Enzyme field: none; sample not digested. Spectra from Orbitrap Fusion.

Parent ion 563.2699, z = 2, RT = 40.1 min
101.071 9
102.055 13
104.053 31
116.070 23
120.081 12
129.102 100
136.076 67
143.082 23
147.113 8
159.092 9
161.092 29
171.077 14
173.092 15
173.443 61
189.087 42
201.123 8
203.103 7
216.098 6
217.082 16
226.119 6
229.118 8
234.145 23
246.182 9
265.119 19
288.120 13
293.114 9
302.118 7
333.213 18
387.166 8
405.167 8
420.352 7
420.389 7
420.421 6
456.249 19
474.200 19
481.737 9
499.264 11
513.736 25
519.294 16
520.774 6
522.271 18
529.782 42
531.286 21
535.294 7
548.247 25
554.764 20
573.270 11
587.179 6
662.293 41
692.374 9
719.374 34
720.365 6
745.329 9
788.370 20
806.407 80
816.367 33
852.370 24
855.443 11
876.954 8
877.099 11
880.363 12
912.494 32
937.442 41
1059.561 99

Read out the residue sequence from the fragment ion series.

The precursor ion (m/z 563.2699, charge 2+) has a neutral mass of 1124.525 Da.

Here is the y series, read from the C-terminus and starting from water plus a proton (19.018):
y1 147.113: +128.095 = K
y2 234.145: +87.032 = S
y3 333.213: +99.068 = V
y4 519.294: +186.081 = W
y6 719.374: +200.080 = a gap consistent with A + E, or C + P
y7 806.407: +87.033 = S
y8 937.442: +131.035 = M
Beyond the last y ion, up to the whole peptide (MH+): 188.09 = a gap consistent with S + T

The steps fix <188.09>MS<200.080>WVSK, where a mass stands for residues that they leave open.

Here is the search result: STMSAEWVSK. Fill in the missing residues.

- ST: calculated 188.080, observed 188.09
- AE: calculated 200.080, observed 200.080
Calculated mass 1124.517 Da; observed 1124.525 Da.

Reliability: firm
Peak assignments: y1-H2O (129.102), y7 (806.407), b2 (189.087), y8 (937.442), y6 (719.374), immonium M (104.053), a2 (161.092), y2 (234.145), internal-SAEW (474.200), y3 (333.213), y4 (519.294), b2-H2O (171.077), internal-SAE (288.120), immonium E (102.055), immonium W (159.092), y1 (147.113), internal-AEW (387.166), b3-H2O (302.118)